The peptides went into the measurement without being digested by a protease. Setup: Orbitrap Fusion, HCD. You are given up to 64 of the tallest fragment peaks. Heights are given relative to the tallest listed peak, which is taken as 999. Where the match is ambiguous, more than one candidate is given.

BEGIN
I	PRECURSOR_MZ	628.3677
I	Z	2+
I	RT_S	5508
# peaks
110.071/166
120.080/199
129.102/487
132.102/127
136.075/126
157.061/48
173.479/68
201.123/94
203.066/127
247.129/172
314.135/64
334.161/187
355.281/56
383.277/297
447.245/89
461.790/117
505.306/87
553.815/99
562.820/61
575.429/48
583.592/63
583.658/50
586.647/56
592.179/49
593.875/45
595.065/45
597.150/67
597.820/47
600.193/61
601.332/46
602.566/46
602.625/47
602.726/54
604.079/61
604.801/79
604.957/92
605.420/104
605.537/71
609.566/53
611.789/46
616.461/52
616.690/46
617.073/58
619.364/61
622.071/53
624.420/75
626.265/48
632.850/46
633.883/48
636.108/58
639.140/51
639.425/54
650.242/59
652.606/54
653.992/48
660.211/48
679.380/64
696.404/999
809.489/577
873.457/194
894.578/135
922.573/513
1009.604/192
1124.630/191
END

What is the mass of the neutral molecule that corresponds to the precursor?
Multiplying (m/z − 1.00728) by 2 gives a neutral mass of 1254.721 Da.

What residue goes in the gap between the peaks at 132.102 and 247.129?
It works out to 115.027, which fits aspartate (D) (residue mass 115.027).

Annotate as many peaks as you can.
696.40 is b6+ | 809.49 is b7+ | 922.57 is b8+ | 383.28 is b3+ | 873.46 is y8+ | 1009.60 is b9+ | 1124.63 is b10+ | 334.16 is y3+ | 247.13 is y2+ | 894.58 is a8+ | 203.07 is internal SD | 132.10 is y1+ | 461.79 is b8++ | 553.82 is b10-H2O++ | 201.12 is internal IS | 447.25 is y4+ | 505.31 is b9++ | 314.14 is internal PTD | 679.38 is b6-NH3+ | 619.36 is precursor-H2O++ | 562.82 is b10++ | 355.28 is a3+

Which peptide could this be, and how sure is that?
RIIPTDIISDL (0.99)